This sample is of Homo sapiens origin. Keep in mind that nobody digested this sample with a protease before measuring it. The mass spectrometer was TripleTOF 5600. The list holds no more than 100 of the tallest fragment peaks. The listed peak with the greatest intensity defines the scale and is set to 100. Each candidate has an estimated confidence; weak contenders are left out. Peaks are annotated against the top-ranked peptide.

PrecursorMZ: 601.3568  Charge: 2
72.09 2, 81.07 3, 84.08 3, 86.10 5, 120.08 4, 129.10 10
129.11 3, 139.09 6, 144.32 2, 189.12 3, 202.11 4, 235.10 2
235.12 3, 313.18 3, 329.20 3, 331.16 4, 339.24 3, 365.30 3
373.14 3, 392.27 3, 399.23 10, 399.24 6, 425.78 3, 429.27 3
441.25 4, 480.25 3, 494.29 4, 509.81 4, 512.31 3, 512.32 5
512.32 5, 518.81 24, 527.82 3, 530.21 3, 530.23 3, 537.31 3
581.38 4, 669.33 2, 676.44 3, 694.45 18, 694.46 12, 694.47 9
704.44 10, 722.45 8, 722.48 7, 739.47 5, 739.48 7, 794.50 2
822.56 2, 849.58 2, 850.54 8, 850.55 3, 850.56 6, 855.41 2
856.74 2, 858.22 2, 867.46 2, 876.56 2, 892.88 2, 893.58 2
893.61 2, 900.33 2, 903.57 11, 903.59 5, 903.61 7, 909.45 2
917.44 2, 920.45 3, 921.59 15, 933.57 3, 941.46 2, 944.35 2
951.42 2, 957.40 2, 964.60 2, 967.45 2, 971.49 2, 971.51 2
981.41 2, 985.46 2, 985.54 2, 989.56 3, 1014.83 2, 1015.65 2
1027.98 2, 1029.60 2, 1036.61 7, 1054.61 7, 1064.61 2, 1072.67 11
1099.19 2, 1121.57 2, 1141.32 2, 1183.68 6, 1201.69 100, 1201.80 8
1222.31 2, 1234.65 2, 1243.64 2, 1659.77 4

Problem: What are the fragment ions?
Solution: 480.25 (y_4) | 1072.67 (y_9) | 399.24 (b_3 +EIR) | 512.32 (b_4 +L) | 722.45 (b_6 +PL) | 850.55 (b_7 +K) | 425.78 (b_7^2+) | 921.59 (b_8 +A) | 1036.61 (b_9 +D) | 518.81 (b_9^2+) | 527.82 (y_9-18^2+) | 704.44 (b_6-18) | 903.57 (b_8-18) | 509.81 (b_9-18^2+) | 694.46 (a_6) | 1201.69 (parent) | 339.24 (internal PLK) | 84.08 (immonium K-17) | 86.10 (immonium L/I) | 120.08 (immonium F)

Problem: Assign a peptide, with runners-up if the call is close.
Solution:
* EIRLPLKADF (99%)